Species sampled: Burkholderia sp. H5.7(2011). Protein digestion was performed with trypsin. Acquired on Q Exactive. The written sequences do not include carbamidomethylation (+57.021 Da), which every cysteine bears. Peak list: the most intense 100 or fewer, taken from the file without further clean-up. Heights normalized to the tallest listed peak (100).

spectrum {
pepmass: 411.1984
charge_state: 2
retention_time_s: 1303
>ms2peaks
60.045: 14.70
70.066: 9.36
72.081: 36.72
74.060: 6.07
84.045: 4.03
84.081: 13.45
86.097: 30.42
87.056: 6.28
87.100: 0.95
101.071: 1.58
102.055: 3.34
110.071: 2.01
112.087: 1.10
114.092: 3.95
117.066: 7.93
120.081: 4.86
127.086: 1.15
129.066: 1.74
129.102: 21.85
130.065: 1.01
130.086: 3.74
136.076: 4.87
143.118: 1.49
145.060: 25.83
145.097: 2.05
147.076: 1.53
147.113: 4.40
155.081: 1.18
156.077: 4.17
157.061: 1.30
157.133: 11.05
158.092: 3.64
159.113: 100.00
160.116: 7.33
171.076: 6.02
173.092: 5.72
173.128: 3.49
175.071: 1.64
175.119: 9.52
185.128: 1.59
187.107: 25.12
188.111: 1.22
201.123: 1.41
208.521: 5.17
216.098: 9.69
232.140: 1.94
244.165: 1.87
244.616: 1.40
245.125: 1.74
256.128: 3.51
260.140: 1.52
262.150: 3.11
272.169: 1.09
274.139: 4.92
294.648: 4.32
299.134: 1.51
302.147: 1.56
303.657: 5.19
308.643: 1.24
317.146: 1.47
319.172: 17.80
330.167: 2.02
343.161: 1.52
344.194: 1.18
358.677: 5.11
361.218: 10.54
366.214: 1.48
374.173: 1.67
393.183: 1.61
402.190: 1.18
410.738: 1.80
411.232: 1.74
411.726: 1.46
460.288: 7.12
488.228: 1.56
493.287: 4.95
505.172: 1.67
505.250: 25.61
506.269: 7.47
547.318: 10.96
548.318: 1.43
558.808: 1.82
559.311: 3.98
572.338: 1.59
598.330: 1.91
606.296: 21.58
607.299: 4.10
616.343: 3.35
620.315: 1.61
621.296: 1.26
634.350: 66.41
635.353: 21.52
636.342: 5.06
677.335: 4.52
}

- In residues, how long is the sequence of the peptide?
  A total of 8 residues.

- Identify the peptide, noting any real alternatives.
  1. SGATWSGR	0.99

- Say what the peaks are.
  175.119: y(1); 232.140: y(2); 319.172: y(3); 505.250: y(4); 606.296: y(5); 677.335: y(6); 145.060: b(2); 216.098: b(3); 317.146: b(4); 158.092: y(1)-NH3; 302.147: y(3)-NH3; 488.228: y(4)-NH3; 244.616: y(4)-NH3++; 294.648: y(5)-H2O++; 330.167: y(6)-H2O++; 358.677: y(7)-H2O++; 299.134: b(4)-H2O; 60.045: a(1); 117.066: a(2); 402.190: parent-H2O++; 74.060: immonium T; 112.087: immonium R-NH3; 607.299: y(5) 13C

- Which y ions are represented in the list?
  y1, y2, y3, y4, y5 and y6.

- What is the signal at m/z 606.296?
  That peak, m/z 606.296, is y(5): the last 5 residues (TWSGR), charge 1+.